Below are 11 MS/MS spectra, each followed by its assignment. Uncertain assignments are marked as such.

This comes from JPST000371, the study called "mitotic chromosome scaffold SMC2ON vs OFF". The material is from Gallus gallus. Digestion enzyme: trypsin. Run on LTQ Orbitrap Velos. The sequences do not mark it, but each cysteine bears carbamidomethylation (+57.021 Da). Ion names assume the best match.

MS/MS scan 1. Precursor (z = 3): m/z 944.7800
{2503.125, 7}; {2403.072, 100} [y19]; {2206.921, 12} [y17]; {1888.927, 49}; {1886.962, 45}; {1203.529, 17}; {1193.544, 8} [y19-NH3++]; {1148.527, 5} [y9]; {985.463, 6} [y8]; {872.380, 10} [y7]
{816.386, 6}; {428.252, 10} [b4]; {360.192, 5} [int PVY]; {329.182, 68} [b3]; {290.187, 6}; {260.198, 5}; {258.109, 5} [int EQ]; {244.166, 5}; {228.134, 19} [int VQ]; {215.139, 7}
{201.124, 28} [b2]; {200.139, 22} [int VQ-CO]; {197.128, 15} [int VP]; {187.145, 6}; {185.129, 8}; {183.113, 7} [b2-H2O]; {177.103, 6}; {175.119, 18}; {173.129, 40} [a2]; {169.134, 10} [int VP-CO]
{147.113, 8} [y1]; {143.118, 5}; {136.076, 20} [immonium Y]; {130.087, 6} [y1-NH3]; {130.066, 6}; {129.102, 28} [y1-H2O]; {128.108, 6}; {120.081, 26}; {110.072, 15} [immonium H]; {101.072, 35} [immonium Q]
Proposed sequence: TVQVPVYSEQEYQMYLHDDAWTK with an M+2 precursor, probability 0.90
Matched intensity: 68%; Order taken from the database: T1-V2, P5-V6, Y7-M14, H17-T22

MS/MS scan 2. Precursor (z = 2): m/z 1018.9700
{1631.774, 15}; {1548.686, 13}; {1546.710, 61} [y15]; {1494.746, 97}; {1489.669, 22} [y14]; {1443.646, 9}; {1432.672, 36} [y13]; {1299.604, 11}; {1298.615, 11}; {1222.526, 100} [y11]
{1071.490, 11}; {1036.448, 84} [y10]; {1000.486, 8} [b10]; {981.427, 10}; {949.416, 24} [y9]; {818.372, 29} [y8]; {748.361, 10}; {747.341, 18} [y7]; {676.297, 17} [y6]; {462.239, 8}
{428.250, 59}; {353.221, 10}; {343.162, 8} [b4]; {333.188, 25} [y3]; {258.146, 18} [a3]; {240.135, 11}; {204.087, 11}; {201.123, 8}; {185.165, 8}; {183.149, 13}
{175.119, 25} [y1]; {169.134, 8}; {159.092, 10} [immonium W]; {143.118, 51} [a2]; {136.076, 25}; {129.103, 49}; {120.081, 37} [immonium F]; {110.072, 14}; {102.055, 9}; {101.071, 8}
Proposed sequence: AVDGFGGPIWSMAANNDGTR with an M+1 precursor, probability 0.99
Matched intensity: 57%; Order taken from the database: A1-G4, P8-I9, N15-D17, G18-T19

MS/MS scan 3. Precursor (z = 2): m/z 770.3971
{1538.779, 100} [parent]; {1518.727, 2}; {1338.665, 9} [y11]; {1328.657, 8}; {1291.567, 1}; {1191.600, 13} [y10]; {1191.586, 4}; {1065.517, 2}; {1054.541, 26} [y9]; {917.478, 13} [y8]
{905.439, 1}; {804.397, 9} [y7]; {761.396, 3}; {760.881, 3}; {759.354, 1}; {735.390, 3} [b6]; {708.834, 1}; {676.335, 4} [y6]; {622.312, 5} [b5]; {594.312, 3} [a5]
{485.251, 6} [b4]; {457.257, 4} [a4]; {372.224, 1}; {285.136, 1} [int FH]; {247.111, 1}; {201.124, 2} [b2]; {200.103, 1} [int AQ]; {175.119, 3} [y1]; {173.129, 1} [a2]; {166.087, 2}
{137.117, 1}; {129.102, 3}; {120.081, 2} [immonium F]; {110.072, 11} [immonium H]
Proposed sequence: SIFHHIQSAQSQR with an M+1 precursor, probability 0.99
Matched intensity: 86%; Order taken from the database: S1-I2, S8-Q12

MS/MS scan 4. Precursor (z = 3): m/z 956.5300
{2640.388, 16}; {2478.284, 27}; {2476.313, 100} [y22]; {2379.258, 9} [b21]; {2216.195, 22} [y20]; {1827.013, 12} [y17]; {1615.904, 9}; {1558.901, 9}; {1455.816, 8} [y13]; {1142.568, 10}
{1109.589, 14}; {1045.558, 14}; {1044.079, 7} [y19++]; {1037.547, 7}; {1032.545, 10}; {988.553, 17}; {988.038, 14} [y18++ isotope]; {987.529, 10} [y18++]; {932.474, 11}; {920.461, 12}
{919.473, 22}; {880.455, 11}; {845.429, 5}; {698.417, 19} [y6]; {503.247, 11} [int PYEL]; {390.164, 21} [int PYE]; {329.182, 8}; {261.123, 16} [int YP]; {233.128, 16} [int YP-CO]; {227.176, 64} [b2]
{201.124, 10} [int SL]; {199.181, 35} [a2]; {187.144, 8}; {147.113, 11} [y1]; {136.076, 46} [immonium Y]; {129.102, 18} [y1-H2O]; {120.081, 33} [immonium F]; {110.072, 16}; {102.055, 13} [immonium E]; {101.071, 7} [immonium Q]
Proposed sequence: ILYPYELFQSGVSLMGIQKPNLNLK with an M+2 precursor, probability 0.90
Matched intensity: 69%; Order taken from the database: P4-Y5, Q9-V12, S13-K19, P20-N21, L22-L24

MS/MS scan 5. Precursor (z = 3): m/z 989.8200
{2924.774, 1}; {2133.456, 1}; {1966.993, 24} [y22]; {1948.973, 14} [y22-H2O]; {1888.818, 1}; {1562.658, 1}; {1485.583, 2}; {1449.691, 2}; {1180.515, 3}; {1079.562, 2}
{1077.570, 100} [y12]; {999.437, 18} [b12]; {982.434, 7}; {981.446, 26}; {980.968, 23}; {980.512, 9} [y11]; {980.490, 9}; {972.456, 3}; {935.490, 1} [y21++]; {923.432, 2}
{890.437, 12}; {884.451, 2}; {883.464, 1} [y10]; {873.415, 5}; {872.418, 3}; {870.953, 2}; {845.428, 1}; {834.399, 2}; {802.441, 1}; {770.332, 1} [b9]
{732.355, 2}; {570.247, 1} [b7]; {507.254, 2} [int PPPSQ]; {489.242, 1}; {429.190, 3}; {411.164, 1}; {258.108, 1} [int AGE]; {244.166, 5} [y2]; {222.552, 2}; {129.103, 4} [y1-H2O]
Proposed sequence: APSGAGEAEAGTPPPSQGPAGTPPPSQGAAGAPK with an M+2 precursor, probability 0.60

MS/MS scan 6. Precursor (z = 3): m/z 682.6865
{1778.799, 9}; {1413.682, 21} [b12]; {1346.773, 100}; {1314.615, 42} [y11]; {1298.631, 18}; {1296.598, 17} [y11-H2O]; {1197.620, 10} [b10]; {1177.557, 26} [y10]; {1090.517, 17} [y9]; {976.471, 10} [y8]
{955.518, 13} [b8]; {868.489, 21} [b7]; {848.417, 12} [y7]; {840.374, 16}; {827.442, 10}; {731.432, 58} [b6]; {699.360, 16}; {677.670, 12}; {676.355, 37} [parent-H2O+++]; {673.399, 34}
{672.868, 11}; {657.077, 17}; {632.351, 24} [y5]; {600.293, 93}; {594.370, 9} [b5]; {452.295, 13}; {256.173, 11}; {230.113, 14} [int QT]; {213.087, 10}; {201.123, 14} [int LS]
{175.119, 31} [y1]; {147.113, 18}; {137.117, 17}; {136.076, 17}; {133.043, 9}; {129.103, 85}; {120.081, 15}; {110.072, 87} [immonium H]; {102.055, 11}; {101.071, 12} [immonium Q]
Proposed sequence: RPLQVHHSNQTDLSAWR with an M+1 precursor, probability 0.99
Matched intensity: 47%; Order taken from the database: R1-V5, T11-D12, L13-W16

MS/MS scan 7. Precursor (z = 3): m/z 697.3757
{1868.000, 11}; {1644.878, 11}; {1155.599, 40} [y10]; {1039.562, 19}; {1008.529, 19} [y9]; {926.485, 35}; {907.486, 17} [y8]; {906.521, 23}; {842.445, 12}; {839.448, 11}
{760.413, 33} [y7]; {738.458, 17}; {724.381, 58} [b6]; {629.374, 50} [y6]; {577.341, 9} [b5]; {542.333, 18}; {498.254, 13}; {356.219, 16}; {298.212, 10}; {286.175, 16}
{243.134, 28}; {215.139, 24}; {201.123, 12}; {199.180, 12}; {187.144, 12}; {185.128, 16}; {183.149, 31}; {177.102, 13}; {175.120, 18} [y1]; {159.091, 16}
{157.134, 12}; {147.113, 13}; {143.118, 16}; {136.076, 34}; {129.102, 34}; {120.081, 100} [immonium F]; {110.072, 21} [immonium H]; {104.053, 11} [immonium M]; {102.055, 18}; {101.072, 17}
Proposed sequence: VLHNIM(+15.99)PIFTFMGANVLR with an M+1 precursor, probability 0.90
Matched intensity: 42%; Order taken from the database: V1-I5, P7-I8, G13-L17

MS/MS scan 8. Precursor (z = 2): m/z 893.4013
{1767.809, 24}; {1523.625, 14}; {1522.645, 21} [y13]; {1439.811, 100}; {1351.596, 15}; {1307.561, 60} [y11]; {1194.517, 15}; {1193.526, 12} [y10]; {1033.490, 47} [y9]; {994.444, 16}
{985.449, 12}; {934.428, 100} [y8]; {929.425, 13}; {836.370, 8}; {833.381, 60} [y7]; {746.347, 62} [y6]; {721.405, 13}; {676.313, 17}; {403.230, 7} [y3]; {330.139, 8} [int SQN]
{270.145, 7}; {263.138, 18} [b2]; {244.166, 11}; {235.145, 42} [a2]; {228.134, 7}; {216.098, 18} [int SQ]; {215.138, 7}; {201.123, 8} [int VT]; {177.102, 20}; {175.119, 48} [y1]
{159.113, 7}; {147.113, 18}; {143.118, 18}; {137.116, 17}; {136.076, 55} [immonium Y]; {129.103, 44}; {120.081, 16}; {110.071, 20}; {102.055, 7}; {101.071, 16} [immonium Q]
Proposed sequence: YVSQNCVTSPMDIDR with an M+1 precursor, probability 0.99
Matched intensity: 57%; Order taken from the database: Y1-V2, S3-Q4, P10-D12, I13-D14

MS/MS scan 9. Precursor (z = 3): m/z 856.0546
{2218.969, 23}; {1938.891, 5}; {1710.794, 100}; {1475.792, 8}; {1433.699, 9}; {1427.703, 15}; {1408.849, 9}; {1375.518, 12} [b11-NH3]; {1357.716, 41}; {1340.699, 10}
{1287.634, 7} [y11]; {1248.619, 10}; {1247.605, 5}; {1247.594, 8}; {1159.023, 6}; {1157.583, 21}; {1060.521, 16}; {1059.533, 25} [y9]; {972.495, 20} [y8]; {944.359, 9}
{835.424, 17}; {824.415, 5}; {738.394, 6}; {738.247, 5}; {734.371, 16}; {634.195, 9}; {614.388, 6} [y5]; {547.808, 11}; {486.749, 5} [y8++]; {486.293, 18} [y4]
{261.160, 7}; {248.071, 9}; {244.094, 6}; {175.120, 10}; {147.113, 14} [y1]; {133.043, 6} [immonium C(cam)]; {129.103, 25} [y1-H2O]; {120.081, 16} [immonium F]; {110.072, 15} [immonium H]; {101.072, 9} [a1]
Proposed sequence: QMETHSQCFQDLSENDKPLEK with an M+2 precursor, probability 0.90
Matched intensity: 31%; Order taken from the database: Q1-Q10, D11-L12, E14-D16, P18-E20

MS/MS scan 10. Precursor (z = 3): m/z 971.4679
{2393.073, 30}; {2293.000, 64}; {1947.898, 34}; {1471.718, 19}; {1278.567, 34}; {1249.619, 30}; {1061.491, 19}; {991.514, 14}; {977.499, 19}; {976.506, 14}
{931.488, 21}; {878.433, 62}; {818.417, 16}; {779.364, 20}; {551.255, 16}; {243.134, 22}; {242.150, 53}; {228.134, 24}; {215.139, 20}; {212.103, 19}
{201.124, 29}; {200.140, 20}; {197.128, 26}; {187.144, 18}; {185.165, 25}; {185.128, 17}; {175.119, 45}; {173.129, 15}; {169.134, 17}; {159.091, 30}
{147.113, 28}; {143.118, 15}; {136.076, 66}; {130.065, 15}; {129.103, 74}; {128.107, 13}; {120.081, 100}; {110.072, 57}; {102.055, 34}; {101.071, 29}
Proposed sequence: no reliable match

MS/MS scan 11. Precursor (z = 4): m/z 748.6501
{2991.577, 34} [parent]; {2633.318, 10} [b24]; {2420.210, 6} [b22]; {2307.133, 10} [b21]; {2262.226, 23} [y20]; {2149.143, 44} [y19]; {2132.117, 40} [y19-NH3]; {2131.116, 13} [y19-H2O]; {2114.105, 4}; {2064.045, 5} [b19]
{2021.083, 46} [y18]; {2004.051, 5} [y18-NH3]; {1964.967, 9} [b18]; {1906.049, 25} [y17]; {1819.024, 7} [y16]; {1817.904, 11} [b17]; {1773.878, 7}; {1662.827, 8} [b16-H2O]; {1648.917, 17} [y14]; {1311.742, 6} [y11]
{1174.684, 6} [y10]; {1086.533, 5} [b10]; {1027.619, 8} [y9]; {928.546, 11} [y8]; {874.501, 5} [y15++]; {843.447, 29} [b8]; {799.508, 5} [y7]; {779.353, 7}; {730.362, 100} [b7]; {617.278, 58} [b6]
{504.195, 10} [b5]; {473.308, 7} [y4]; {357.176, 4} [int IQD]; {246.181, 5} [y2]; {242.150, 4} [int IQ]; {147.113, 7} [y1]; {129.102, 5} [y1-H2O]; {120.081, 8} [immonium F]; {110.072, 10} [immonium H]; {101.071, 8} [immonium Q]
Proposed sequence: M(+15.99)AAMT(-18.01)LLIQDSAVHSLHFVENLVNLVK, probability 0.35; alternatively M(+15.99)AAMT(-18.01)LLIQDSAVHSLHFVENLVNIVK, probability 0.35; alternatively MAAM(+15.99)T(-18.01)LLIQDSAVHSLHFVENLVNLVK, probability 0.15